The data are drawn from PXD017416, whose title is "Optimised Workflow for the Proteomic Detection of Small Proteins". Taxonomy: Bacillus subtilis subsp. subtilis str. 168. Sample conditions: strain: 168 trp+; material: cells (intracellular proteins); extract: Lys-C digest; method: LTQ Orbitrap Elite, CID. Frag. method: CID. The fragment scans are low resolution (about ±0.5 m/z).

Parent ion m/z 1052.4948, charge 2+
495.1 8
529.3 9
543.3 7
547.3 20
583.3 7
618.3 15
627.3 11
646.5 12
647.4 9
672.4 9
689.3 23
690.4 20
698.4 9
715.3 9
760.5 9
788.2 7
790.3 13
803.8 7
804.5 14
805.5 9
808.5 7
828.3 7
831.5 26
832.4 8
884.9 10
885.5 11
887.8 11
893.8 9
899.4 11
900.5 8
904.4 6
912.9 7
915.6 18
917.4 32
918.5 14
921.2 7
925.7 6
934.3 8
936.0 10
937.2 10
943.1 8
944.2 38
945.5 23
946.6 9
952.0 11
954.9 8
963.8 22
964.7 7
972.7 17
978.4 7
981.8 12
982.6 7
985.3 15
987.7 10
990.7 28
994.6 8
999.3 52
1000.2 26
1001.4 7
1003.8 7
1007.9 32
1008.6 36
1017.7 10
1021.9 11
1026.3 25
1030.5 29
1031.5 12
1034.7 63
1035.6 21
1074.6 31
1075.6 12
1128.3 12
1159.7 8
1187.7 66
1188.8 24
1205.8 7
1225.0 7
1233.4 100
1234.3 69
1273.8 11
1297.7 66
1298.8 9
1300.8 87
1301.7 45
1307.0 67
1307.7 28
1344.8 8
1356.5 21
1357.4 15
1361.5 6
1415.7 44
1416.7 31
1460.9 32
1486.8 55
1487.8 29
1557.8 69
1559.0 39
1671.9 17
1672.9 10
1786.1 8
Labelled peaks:
| m/z | ion |
|---|---|
| 547.3 | y6 |
| 618.3 | y7 |
| 689.3 | y8 |
| 804.5 | y9 |
| 917.4 | y10 |
| 1030.5 | y11 |
| 1159.7 | y12 |
| 1273.8 | y13 |
| 1344.8 | y14 |
| 760.5 | b6 |
| 831.5 | b7 |
| 945.5 | b8 |
| 1074.6 | b9 |
| 1187.7 | b10 |
| 1300.8 | b11 |
| 1415.7 | b12 |
| 1486.8 | b13 |
| 1557.8 | b14 |
| 1671.9 | b15 |
| 1786.1 | b16 |
| 944.2 | b17^2 |
| 972.7 | b18^2 |
| 529.3 | y6-H2O |
| 672.4 | y8-NH3 |
| 899.4 | y10-H2O |
| 805.5 | y9+i |
| 832.4 | b7+i |
| 918.5 | y10+i |
| 946.6 | b8+i |
| 1031.5 | y11+i |
| 1075.6 | b9+i |
| 1188.8 | b10+i |
| 1301.7 | b11+i |
| 1416.7 | b12+i |
| 1487.8 | b13+i |
| 1559.0 | b14+i |
| 1672.9 | b15+i |
Peptide: TMEERLANEILDAANNTGAA
How sure: high
PTMs: none | Elemental formula: C85H142N26O34S | Mass error: -7.2 ppm | Bond coverage: 13 of 19 | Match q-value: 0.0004 | Protein match: Small ribosomal subunit protein uS7 (rpsG, P21469) | Residues: 115-134 | Taxon: Bacillus subtilis | Observed mass: 2102.975 Da | Residues the ladder does not order: T1-L6